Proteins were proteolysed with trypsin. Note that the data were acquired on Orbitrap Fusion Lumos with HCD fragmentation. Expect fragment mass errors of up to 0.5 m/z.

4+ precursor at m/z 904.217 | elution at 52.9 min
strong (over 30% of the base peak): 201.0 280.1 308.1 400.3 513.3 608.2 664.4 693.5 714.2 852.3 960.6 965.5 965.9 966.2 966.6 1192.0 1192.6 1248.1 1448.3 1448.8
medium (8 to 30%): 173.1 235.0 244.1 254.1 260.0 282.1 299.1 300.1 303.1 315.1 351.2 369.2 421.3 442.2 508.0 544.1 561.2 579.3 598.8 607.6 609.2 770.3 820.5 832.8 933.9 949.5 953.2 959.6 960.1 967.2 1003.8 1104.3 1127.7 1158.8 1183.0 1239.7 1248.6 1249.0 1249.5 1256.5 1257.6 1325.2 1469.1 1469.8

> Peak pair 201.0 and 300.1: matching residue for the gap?
The match is valine (V): gap 99.1, residue mass 99.1.

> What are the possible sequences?
* EAVC(cam)FIPGEGHTLQEHQIVLVEGGRTQDLPGVK, probability 0.99

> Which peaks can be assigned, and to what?
mz,ion
173.1,a2
201.0,b2
282.1,b3-H2O
300.1,b3
303.1,y3
400.3,y4
442.2,b4-H2O
513.3,y5
561.2,y16^3
579.3,a5
770.3,b14^2
852.3,y23^3
965.9,y27^3
1127.7,y11
1158.8,y21^2
1239.7,y12-NH3
1256.5,y12
1257.6,y12 13C
1469.1,y14

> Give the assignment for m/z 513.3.
You are looking at y5 at m/z 513.3, which corresponds to the last 5 residues (LPGVK), charge 1+.

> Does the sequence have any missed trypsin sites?
Number missed: 1, directly after R25.

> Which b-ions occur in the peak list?
b2, b3 and b14.

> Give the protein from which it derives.
Small ribosomal subunit protein uS12m (MRPS12, O15235), residues 90 to 122.